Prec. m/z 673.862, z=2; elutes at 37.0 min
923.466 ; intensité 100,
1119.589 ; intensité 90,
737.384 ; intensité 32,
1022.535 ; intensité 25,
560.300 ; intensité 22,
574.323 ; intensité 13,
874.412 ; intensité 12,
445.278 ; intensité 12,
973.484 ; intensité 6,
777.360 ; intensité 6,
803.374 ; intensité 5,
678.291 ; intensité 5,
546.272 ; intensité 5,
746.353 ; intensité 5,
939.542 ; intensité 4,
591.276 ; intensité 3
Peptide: NLPVWYEAGAVK 0.99
Mods: none | Chemical formula: C64H95N15O17 | Theoretical neutral mass: 1345.7030 Da | Intensity explained: 90% | Cleavages seen: 7 of 11 | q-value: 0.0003
Peak labels:
923.466 ; intensité 100 y8,
1119.589 ; intensité 90 y10,
737.384 ; intensité 32 y7,
1022.535 ; intensité 25 y9,
560.300 ; intensité 22 y10++,
574.323 ; intensité 13 y6,
874.412 ; intensité 12 unknown,
445.278 ; intensité 12 y5,
973.484 ; intensité 6 b8,
777.360 ; intensité 6 unknown,
803.374 ; intensité 5 unknown,
678.291 ; intensité 5 unknown,
546.272 ; intensité 5 PVWY internal,
746.353 ; intensité 5 PVWYEA internal,
939.542 ; intensité 4 unknown,
591.276 ; intensité 3 unknown

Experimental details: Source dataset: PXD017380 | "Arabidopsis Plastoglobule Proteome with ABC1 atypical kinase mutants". Source organism: Arabidopsis thaliana. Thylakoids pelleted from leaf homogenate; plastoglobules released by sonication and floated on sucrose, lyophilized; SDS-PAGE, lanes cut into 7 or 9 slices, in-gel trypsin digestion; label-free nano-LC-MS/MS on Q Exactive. Conditions of this sample: strain: Col-0; time: 2.5 weeks growth; medium: soil, 16 hour photoperiod. For digestion, trypsin was used. Run on Q Exactive.